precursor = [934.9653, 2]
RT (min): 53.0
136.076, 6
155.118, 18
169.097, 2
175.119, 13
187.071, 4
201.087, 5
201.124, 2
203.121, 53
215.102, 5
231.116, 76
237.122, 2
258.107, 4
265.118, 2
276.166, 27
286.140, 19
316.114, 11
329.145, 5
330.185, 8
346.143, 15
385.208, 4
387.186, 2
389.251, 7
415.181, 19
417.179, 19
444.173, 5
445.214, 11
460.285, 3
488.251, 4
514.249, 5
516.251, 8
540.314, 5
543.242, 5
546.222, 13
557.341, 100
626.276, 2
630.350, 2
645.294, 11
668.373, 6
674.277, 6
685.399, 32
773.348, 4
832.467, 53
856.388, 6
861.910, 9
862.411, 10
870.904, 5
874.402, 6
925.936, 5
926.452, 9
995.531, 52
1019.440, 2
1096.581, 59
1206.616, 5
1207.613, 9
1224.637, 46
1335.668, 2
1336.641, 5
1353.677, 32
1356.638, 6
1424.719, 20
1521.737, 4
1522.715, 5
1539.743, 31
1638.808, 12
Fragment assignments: 136.076 (Imm-Y), 169.097 (internal PA), 175.119 (y1), 187.071 (internal DA), 201.087 (internal AE), 203.121 (a2), 215.102 (internal VD), 231.116 (b2), 237.122 (internal TY-CO), 258.107 (internal EQ), 265.118 (internal TY), 276.166 (y2), 286.140 (internal VDA), 316.114 (internal DAE), 329.145 (internal AEQ), 330.185 (b3), 346.143 (internal MVD), 389.251 (y3), 415.181 (internal VDAE), 417.179 (internal MVDA), 444.173 (internal DAEQ), 445.214 (b4), 460.285 (y4), 488.251 (a5), 516.251 (b5), 540.314 (y5-NH3), 557.341 (y5), 645.294 (b6), 668.373 (y6-NH3), 685.399 (y6), 773.348 (b7), 832.467 (y7), 856.388 (b8-H2O), 874.402 (b8), 926.452 (precursor-NH3^2+), 995.531 (y8), 1096.581 (y9), 1206.616 (y10-H2O), 1207.613 (y10-NH3), 1224.637 (y10), 1335.668 (y11-H2O), 1353.677 (y11), 1424.719 (y12), 1521.737 (y13-H2O), 1522.715 (y13-NH3), 1539.743 (y13), 1638.808 (y14)
Candidates:
* VMVDAEQTYFQPAITR [secure]
PTMs: none
Formula: C83H129N21O26S
Explained intensity: 89%
Backbone bonds with an ion: 14 of 15

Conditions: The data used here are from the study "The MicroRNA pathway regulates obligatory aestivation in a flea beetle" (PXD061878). The sample was prepared from Psylliodes chrysocephalus. Conditions of this sample: material: whole body, adult females (pool of 4). Enzyme: trypsin. Instrument: Q Exactive; fragmentation: HCD.